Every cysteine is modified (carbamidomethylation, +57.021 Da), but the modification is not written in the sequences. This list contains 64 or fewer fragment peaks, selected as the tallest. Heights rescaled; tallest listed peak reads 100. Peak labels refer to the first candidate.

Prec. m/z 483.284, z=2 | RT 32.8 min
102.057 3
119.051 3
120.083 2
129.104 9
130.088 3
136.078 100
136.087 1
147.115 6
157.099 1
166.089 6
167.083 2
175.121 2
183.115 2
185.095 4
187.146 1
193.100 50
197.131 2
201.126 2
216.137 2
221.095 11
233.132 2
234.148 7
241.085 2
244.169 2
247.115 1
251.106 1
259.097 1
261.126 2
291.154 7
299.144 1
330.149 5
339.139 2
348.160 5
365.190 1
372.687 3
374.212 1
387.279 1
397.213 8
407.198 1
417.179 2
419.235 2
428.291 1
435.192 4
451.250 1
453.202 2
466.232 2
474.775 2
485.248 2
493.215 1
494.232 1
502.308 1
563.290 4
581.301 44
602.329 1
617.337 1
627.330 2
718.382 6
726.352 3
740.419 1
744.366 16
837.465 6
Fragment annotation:
y1 147.115
y3 365.190
y5 627.330
y7 837.465
y7(2+) 419.235
b4 502.308
y1-H2O 129.104
y1-NH3 130.088
y3-NH3 348.160
precursor-NH3(2+) 474.775
internal PLY 374.212
imm(Y) 136.078
Peptide: KPLYVSMK - 0.90
Theoretical neutral mass: 964.5416 Da; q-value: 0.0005; Protein match: Signal peptide peptidase SppA (sppA, A0A2R7ZZX1); Protein positions: 140-147

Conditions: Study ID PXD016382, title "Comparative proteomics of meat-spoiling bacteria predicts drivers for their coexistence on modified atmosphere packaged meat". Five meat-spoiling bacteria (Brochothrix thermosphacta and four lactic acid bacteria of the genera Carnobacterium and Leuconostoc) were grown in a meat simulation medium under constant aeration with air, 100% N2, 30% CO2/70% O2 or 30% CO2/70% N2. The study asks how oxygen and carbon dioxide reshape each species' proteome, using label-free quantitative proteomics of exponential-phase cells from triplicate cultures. Sample conditions: material: bacterial cells; medium: meat simulation medium; time: exponential growth phase. The proteins underwent trypsin digestion. Instrument used: Q Exactive HF-X. Fragmentation used: HCD.